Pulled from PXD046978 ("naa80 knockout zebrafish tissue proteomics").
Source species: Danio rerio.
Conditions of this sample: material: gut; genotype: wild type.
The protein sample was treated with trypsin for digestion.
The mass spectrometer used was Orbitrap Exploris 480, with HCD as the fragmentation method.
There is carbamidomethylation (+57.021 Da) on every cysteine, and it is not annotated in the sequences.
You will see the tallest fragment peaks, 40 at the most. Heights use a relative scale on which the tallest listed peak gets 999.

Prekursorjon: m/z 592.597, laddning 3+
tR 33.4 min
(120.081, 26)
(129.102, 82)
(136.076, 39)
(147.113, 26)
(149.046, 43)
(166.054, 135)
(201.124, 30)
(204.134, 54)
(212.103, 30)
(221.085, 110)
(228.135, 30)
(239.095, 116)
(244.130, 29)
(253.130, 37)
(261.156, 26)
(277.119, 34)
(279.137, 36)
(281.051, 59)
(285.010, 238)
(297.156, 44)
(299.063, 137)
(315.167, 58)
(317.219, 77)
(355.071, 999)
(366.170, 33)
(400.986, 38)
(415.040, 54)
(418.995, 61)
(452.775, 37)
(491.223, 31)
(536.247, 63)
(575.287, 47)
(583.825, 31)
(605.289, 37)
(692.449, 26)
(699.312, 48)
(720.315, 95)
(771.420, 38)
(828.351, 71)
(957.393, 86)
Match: TRYDYEEVDSDAANK - confident, 99%
Calculated mass: 1774.7646 Da | Matched intensity: 20% | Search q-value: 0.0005 | Species: Danio rerio | Measured neutral mass: 1774.769 Da | Residues whose order the peaks leave open: T1-D4, S10-A13
Identified fragments:
129.102,y1-H2O
136.076,Y immonium
147.113,y1
244.130,y2-NH3
261.156,y2
315.167,y3-NH3
536.247,b4
605.289,y6
699.312,b5
720.315,y7
828.351,b6
957.393,b7